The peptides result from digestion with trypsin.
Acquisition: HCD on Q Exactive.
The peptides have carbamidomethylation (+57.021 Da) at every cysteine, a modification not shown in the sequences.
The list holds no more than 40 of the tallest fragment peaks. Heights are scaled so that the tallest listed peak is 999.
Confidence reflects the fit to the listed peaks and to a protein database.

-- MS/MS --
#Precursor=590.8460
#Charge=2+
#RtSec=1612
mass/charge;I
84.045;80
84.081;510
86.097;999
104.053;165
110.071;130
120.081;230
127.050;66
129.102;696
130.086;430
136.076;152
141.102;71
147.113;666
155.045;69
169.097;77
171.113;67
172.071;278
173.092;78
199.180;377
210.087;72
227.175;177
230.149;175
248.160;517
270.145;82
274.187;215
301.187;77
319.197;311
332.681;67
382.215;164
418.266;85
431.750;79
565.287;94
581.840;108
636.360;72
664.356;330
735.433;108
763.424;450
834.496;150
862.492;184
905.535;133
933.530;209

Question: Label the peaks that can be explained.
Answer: 147.113 = y1 +K; 248.160 = y2 +T; 319.197 = y3 +A; 418.266 = y4 +V; 565.287 = b5; 664.356 = b6 +V; 332.681 = b6 2+; 763.424 = b7 +V; 382.215 = b7 2+; 862.492 = b8 +V; 431.750 = b8 2+; 933.530 = b9 +A; 129.102 = y1-H2O; 130.086 = y1-NH3; 230.149 = y2-H2O; 301.187 = y3-H2O; 636.360 = a6; 735.433 = a7; 834.496 = a8; 905.535 = a9; 581.840 = parent-H2O 2+; 171.113 = internal VA; 173.092 = internal AT; 84.081 = K-NH3 immonium; 120.081 = F immonium

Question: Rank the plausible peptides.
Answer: {"RGFGFVVVATK": 0.99}

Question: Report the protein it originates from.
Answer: RNA binding protein (VSAL_I2883, B6ENT0), residues 113 to 123.

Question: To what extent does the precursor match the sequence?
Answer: Error in ppm: +0.9 (calculated m/z 590.8455).

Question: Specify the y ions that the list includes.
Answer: y1, y2, y3 and y4.